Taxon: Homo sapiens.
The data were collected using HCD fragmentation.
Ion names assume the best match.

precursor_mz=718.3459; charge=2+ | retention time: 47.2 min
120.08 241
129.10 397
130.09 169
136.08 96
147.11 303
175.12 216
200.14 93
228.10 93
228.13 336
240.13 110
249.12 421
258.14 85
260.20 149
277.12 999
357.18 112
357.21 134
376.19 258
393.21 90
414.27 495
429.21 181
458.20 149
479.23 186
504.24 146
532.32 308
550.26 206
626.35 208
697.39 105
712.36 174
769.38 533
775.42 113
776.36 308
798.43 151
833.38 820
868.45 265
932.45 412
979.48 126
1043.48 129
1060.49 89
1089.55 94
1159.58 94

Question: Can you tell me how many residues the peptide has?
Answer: 13 residues.

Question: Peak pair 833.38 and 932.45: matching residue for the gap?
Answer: A residue mass of 99.07, that of valine (V), matches the observed gap of 99.07.

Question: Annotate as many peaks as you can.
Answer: y1 +K (147.11) | y4 +GM[+15.9949]Q (479.23) | y5 +A (550.26) | y7 +PE (776.36) | y8 +G (833.38) | y9 +V (932.45) | y11 +VQ (1159.58) | b2 +FE (277.12) | b3 +V (376.19) | b4 +Q (504.24) | y1-H2O (129.10) | y1-NH3 (130.09) | y2-NH3 (258.14) | y7-CH4SO (712.36) | y8-CH4SO (769.38) | y9-CH4SO (868.45) | y10-NH3 (1043.48) | a2 (249.12) | internal VQ-CO (200.14) | internal VQ (228.13) | internal EVQ (357.18) | immonium F (120.08)

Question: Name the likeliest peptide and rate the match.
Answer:
#1 FEVQVGPEAGM[+15.9949]QK (0.99)

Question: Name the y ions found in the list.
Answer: y1, y4, y5, y7, y8, y9 and y11.

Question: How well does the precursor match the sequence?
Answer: The error is -2.8 ppm, given a calculated m/z of 718.3479.

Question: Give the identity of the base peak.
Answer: The ion at m/z 277.12 is b2, corresponding to the first 2 residues (FE), charge 1+.

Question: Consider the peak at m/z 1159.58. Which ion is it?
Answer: m/z: 1159.58 | Ion: y11 | Description: the last 11 residues (VQVGPEAGMQK), charge 1+